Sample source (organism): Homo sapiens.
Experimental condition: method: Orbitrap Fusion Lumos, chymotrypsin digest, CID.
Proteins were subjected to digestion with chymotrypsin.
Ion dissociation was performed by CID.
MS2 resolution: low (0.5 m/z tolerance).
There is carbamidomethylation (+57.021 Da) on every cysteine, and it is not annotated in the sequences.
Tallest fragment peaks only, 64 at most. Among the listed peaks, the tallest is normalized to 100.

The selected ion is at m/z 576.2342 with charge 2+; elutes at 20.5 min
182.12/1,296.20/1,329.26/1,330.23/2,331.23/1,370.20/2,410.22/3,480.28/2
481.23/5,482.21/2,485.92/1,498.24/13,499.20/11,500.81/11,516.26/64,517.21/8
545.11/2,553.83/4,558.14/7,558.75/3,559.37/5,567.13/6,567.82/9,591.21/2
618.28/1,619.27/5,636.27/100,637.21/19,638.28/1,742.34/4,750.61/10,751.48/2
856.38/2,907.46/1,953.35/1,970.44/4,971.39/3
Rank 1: ESNGQPENNY (confidence 99%)
Mods: none; Chemical formula: C46H66N14O21; Calculated monoisotopic mass: 1150.4527 Da; Precursor mass error: +1.0 ppm; Observed mass: 1150.454 Da; Order taken from the database: E1-Q5, P6-E7
Assigned peaks: 182.12 is y1, 296.20 is y2, 370.20 is b4-H2O, 410.22 is y3, 498.24 is b5-H2O, 516.26 is b5, 517.21 is b5 M+1, 618.28 is y5-H2O, 619.27 is y5-NH3, 636.27 is y5, 637.21 is y5 M+1, 742.34 is b7, 856.38 is b8, 953.35 is b9-NH3, 970.44 is b9